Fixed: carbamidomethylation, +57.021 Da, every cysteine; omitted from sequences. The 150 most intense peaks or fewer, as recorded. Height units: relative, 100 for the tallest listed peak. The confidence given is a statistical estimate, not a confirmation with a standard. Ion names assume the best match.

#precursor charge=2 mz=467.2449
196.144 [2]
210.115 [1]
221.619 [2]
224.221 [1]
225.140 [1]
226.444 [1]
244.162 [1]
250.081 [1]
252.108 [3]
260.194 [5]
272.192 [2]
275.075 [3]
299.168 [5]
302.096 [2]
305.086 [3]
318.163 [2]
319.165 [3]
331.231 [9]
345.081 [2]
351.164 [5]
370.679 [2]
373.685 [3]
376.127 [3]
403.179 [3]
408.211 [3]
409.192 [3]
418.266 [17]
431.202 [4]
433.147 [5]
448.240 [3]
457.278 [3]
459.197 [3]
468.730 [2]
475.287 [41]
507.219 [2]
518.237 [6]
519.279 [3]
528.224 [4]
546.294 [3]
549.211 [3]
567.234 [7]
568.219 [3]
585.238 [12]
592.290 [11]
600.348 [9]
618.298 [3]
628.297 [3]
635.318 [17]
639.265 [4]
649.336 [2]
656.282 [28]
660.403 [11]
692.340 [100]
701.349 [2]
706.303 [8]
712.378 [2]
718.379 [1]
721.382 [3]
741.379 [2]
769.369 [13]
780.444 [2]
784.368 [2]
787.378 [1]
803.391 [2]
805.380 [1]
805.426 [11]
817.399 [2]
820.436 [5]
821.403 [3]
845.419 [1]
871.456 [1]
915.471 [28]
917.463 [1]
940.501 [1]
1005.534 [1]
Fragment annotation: 260.194 -> y2, 299.168 -> b3, 318.163 -> y6 2+, 331.231 -> y3, 376.127 -> int. CGSA, 418.266 -> y4, 457.278 -> y5-H2O, 459.197 -> b4, 475.287 -> y5, 585.238 -> b6-H2O, 618.298 -> y6-NH3, 635.318 -> y6, 656.282 -> b7-H2O, 692.340 -> y7, 769.369 -> b8-H2O, 787.378 -> b8, 805.426 -> y8
Best match: QLGCGSALK (almost certain)
Formula: C38H68N12O13S
Calculated mass: 932.4750 Da
Error: +0.3 ppm
Share of listed intensity explained: 58%
Backbone bonds with an ion: 8 of 8
Observed mass: 932.475 Da

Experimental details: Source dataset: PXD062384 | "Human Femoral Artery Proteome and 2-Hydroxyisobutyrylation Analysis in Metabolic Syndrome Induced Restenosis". The specimen is from Homo sapiens. The protease used was trypsin. For these measurements the instrument was timsTOF Pro. Fragment peaks have been charge-reduced to 1+ wherever their charge could be determined.